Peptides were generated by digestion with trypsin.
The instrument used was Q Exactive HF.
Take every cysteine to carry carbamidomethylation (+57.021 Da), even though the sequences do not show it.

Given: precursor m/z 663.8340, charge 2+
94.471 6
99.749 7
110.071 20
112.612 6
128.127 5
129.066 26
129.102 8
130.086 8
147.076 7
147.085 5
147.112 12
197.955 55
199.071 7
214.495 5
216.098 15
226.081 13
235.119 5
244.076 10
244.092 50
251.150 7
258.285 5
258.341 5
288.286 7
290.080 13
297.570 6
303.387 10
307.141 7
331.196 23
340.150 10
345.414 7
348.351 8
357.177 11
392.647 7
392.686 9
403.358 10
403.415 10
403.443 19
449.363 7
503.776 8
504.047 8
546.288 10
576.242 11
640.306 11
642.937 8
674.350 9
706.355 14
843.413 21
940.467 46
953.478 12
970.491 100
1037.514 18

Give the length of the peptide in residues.
12 residues long.

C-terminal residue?
Lysine, symbol K.

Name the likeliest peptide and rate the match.
NELPAQQSQPSK 99%

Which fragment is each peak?
y1-H2O = 129.10, y1-NH3 = 130.09, y1 = 147.11, a2 = 216.10, b2-H2O = 226.08, b2 = 244.09, y3 = 331.20, b3-NH3 = 340.15, b3 = 357.18, y5 = 546.29, internal PAQQSQ = 640.31, y6 = 674.35, y9-NH3 = 953.48, y9 = 970.49
Probably co-isolated: ECPPHLQASCK (2+, m/z 663.80): b2 = 290.08, y2 = 307.14, y6 = 706.36, y7 = 843.41, y8 = 940.47, y9 = 1037.51